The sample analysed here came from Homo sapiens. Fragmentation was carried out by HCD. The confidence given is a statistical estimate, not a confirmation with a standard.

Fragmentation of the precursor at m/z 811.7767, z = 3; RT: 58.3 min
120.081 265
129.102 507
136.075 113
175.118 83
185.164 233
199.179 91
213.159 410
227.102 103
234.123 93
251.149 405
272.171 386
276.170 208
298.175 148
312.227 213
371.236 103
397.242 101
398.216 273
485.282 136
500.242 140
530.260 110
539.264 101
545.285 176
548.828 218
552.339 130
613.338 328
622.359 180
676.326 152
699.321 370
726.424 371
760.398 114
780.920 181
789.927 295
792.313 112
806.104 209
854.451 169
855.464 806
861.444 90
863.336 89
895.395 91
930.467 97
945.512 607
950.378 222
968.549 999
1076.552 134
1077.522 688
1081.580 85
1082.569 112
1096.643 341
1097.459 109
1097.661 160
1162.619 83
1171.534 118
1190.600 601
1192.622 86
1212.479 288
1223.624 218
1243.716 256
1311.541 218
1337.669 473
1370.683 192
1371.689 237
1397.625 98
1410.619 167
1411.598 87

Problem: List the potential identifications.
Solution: IRDDLFTSEIFKLELQNVPR [99%]

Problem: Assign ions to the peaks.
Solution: 120.081 is imm. F; 175.118 is y1; 272.171 is y2; 276.170 is FK internal; 371.236 is y3; 485.282 is y4; 500.242 is b4; 530.260 is b9-H2O^2; 539.264 is b9^2; 548.828 is y9^2; 622.359 is y10^2; 726.424 is y6; 760.398 is b6; 780.920 is b13-H2O^2; 789.927 is b13^2; 806.104 is p-NH3^3; 854.451 is b14^2; 855.464 is y7; 861.444 is b7; 930.467 is b8-H2O; 968.549 is y8; 1077.522 is b9; 1081.580 is b18^2; 1082.569 is y18^2; 1096.643 is y9; 1190.600 is b10; 1243.716 is y10; 1337.669 is b11

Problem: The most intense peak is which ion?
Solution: That peak, m/z 968.549, is y8: the last 8 residues (LELQNVPR), charge 1+.

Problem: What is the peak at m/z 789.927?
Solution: m/z 789.927 is due to b13^2, that is, the first 13 residues (IRDDLFTSEIFKL), charge 2+.